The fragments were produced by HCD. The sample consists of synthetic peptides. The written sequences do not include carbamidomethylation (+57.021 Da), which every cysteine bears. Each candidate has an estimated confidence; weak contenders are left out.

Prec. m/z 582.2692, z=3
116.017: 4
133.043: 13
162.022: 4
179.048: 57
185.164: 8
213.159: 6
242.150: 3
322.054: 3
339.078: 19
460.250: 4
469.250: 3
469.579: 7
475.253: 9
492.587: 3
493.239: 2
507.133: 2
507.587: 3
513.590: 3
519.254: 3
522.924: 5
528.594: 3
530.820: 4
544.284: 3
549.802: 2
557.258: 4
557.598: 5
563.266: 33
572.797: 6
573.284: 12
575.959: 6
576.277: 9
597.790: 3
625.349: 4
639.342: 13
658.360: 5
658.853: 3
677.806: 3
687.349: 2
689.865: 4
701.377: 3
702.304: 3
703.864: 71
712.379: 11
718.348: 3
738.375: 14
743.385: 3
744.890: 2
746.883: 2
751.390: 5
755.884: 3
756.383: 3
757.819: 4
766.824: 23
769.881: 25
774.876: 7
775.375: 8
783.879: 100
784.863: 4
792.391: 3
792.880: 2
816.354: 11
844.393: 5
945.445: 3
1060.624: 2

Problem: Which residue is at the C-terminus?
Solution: Cysteine, written C.

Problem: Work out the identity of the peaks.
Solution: 179.048 [y1 +C] | 339.078 [y2 +C] | 702.304 [y11^2] | 766.824 [y12^2 +E] | 816.354 [y13^2 +V] | 213.159 [b2 +IV] | 1060.624 [b9] | 530.820 [b9^2] | 639.342 [b11^2 +GC] | 703.864 [b12^2 +E] | 783.879 [b13^2 +C] | 757.819 [y12-H2O^2] | 774.876 [b13-H2O^2] | 185.164 [a2] | 242.150 [internal-IAG] | 507.133 [internal-GCEC] | 133.043 [imm C(cam)] | 775.375 [b13-H2O^2 isotope]

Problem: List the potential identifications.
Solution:
#1 IVELHQRIAGCECC (99%)

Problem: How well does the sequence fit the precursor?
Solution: Calculation gives m/z 582.2691, hence an error of +0.2 ppm.

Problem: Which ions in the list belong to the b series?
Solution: b2, b9, b11, b12 and b13.